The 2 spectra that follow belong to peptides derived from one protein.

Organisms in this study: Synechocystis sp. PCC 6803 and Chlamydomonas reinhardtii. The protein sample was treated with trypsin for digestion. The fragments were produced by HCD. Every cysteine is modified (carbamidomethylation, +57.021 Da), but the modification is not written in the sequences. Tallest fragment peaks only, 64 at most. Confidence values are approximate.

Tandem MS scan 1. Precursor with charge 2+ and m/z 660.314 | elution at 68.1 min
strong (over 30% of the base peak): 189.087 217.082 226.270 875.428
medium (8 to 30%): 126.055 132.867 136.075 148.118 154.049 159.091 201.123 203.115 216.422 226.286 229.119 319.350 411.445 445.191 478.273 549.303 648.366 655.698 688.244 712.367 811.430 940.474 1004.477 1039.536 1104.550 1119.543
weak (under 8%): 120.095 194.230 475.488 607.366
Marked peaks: imm Y at 136.075, a(2)+ at 189.087, y(2)-NH3+ at 201.123, b(2)+ at 217.082, internal EV at 229.119, b(4)+ at 445.191, y(4)+ at 478.273, y(5)+ at 549.303, y(6)-CH4SO+ at 648.366, y(6)+ at 712.367, y(7)-CH4SO+ at 811.430, y(7)+ at 875.428, y(8)-CH4SO+ at 940.474, y(8)+ at 1004.477, y(9)-CH4SO+ at 1039.536
Proposed sequence: SEVEYYAM[Oxidation]LAK
Reliability: near certain

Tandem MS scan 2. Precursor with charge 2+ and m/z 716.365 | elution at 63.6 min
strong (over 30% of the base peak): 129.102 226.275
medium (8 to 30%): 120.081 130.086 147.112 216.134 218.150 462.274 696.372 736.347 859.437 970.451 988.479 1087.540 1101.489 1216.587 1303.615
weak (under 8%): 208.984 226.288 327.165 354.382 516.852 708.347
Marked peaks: y(1)-H2O+ at 129.102, y(1)-NH3+ at 130.086, y(1)+ at 147.112, b(2)+ at 216.134, y(2)+ at 218.150, b(3)-H2O+ at 327.165, y(4)+ at 462.274, y(6)+ at 696.372, b(6)+ at 736.347, y(7)+ at 859.437, b(8)+ at 970.451, y(8)+ at 988.479, y(9)+ at 1087.540, b(9)+ at 1101.489, y(10)+ at 1216.587, y(11)+ at 1303.615
Proposed sequence: KSEVEYYAMLAK
Reliability: near certain

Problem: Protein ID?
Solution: Ribosomal protein eL8/eL30/eS12/Gadd45 domain-containing protein (CHLRE_10g420750v5, A8ICT1, Chlamydomonas reinhardtii).

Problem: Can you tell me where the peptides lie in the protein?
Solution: KSEVEYYAMLAK (58-69), SEVEYYAMLAK (59-69).

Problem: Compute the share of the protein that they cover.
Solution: They account for 12 of the protein's 110 residues (11%).